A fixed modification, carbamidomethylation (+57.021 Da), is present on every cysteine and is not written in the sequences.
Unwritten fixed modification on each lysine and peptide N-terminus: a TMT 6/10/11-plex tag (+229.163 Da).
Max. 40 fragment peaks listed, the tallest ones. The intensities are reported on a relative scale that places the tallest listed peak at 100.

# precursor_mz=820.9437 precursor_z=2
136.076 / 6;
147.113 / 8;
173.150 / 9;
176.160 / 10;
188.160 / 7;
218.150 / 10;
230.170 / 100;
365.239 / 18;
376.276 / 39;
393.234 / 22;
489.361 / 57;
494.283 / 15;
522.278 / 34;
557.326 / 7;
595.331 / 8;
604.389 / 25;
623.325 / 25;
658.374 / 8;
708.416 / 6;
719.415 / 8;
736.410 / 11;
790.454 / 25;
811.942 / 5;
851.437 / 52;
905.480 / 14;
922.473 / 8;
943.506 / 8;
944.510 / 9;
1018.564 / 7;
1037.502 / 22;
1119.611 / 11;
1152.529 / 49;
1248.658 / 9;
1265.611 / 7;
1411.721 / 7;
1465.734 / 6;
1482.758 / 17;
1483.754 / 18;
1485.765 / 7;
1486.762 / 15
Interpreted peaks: 230.17 cleaved tag; 489.36 y2; 851.44 b5; 1152.53 b8; 376.28 y1; 522.28 b2; 604.39 y3; 790.45 y5; 623.33 b3; 393.23 b1; 1037.50 b7; 365.24 a1; 494.28 a2; 905.48 y6; 736.41 b4; 1119.61 y8; 1248.66 y9; 922.47 b6; 719.42 y4; 595.33 a3; 1265.61 b9; 1018.56 y7; 136.08 Imm-Y; 708.42 a4; 811.94 p-H2O^2
What it could be:
  YETLDADDIK (confident)
Calculated monoisotopic mass: 1639.8711 Da
Mass error: +1.1 ppm
Intensity explained: 80%
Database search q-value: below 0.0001
Taxon: Drosophila melanogaster
Residues the ladder does not order: none

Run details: Organism: Drosophila melanogaster. Digestion was done with trypsin. MS2 fragmentation method: HCD.